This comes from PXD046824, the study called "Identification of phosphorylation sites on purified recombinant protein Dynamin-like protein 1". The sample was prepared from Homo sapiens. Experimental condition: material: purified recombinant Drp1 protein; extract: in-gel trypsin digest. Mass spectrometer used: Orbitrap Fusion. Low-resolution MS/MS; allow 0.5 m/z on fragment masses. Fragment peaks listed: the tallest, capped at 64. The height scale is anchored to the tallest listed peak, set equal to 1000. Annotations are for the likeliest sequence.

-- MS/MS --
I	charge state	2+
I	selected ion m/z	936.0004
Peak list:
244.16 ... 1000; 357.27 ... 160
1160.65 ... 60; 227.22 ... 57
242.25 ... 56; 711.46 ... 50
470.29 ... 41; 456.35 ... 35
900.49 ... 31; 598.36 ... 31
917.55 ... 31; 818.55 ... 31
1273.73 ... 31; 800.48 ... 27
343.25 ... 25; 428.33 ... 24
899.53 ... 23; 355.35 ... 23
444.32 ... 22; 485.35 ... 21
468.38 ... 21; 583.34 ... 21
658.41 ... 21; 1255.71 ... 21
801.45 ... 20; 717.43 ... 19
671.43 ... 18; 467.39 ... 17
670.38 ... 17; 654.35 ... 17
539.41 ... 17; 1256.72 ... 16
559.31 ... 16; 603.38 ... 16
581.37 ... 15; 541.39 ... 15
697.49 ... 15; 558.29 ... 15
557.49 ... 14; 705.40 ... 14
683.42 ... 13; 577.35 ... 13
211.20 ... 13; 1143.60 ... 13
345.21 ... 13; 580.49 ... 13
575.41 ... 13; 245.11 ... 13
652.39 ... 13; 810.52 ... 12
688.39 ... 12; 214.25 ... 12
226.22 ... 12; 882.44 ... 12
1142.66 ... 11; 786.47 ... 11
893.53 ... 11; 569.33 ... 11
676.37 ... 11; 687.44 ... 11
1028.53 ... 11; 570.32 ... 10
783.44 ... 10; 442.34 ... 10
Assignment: unassigned
Measured neutral mass: 1869.986 Da